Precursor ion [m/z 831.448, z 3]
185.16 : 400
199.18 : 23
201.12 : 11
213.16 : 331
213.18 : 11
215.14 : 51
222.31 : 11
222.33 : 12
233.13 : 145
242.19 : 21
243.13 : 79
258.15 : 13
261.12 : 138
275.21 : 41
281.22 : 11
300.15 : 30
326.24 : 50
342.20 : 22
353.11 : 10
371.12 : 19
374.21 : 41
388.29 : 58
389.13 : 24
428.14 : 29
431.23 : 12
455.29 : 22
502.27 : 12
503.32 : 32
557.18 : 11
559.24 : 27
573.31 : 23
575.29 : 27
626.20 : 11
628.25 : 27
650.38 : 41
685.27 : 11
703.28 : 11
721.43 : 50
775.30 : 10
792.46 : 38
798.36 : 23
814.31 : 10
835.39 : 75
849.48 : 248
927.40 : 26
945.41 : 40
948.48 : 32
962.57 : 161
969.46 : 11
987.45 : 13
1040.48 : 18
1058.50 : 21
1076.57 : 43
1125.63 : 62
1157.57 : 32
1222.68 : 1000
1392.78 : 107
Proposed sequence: VIIEGSN(deam)GESLGIPYLGAAFDLKK
Estimated confidence: 85%
Modified residues: deamidation on N7 | Formula: C114H182N26O36 | Matched intensity: 85% | Bond coverage: 16 of 23 | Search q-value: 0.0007 | Precursor neutral mass: 2491.322 Da | Order taken from the database: V1-I2, G5-S10
Annotated peaks: 1222.68 [y11] | 185.16 [a2] | 213.16 [b2] | 849.48 [y8] | 962.57 [y9] | 233.13 [internal PY-CO] | 261.12 [internal PY] | 1392.78 [y13] | 243.13 [internal IE] | 1125.63 [y10] | 388.29 [y3] | 215.14 [internal IE-CO] | 721.43 [y6] | 326.24 [b3] | 650.38 [y5] | 374.21 [internal IPY] | 275.21 [y2] | 792.46 [y7] | 1157.57 [b12] | 503.32 [y4] | 300.15 [internal IEG] | 389.13 [internal EGSN(deam)] | 573.31 [internal PYLGAA] | 455.29 [b4] | 242.19 [internal LK] | 987.45 [b10] | 258.15 [internal SLG] | 431.23 [internal GIPY] | 969.46 [b10-H2O] | 201.12 [internal SL]

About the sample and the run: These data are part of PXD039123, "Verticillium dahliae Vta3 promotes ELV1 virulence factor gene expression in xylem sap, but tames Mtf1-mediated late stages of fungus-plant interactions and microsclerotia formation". Species: Verticillium dahliae JR2. The digesting enzyme was trypsin. Tandem mass spectra were obtained on Q Exactive HF. Where isotope peaks gave a fragment's charge, it was converted to its singly charged m/z.